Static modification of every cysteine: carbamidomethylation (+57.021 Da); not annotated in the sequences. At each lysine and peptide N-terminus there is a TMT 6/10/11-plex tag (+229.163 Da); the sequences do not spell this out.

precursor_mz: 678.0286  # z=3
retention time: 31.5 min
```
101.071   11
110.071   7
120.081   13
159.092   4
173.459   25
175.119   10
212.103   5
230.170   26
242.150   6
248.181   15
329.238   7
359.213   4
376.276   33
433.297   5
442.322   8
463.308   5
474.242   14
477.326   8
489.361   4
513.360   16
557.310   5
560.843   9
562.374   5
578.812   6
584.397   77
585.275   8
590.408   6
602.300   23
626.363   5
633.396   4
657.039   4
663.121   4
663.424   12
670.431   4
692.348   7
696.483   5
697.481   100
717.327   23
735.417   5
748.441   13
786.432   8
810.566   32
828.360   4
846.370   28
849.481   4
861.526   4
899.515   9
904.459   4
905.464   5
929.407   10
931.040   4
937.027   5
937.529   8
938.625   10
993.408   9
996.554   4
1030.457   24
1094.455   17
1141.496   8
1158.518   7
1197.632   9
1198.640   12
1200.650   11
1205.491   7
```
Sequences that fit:
  VIAALLQTM[+15.9949]EDQGNQR [confident]
Mods: oxidation on M9
Molecular formula: C82[13C]4H147N24[15N]O29S
Matched intensity: 60%
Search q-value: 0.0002
From protein: Importin-5 (IPO5, O00410)
Residues: 442-457
Stretches of unproven order: G13-Q15
Fragment matches:
```
101.071   11 [immonium Q]
110.071   7 [?]
120.081   13 [?]
159.092   4 [?]
173.459   25 [?]
175.119   10 [y1]
212.103   5 [?]
230.170   26 [tag ion]
242.150   6 [int. LQ]
248.181   15 [?]
329.238   7 [b1]
359.213   4 [?]
376.276   33 [?]
433.297   5 [?]
442.322   8 [b2]
463.308   5 [?]
474.242   14 [y4]
477.326   8 [?]
489.361   4 [?]
513.360   16 [b3]
557.310   5 [?]
560.843   9 [?]
562.374   5 [?]
578.812   6 [?]
584.397   77 [b4]
585.275   8 [y5-NH3]
590.408   6 [?]
602.300   23 [y5]
626.363   5 [?]
633.396   4 [?]
657.039   4 [?]
663.121   4 [?]
663.424   12 [?]
670.431   4 [?]
692.348   7 [?]
696.483   5 [?]
697.481   100 [b5]
717.327   23 [y6]
735.417   5 [?]
748.441   13 [?]
786.432   8 [?]
810.566   32 [b6]
828.360   4 [y7-H2O]
846.370   28 [y7]
849.481   4 [?]
861.526   4 [?]
899.515   9 [?]
904.459   4 [?]
905.464   5 [?]
929.407   10 [y8-CH4SO]
931.040   4 [?]
937.027   5 [?]
937.529   8 [?]
938.625   10 [b7]
993.408   9 [y8]
996.554   4 [?]
1030.457   24 [y9-CH4SO]
1094.455   17 [y9]
1141.496   8 [?]
1158.518   7 [y10-CH4SO]
1197.632   9 [?]
1198.640   12 [?]
1200.650   11 [?]
1205.491   7 [y10-NH3]
```

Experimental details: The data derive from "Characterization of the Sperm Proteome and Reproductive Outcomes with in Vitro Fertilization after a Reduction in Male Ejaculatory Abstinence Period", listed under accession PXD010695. The sample comes from Homo sapiens. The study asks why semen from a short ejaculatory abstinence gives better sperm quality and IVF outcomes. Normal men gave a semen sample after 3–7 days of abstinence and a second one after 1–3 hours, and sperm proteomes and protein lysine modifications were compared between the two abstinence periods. Conditions of this sample: material: sperm from semen; clinical group: normal. Protein cleavage by trypsin. Note that the data were acquired on Orbitrap Fusion with HCD fragmentation.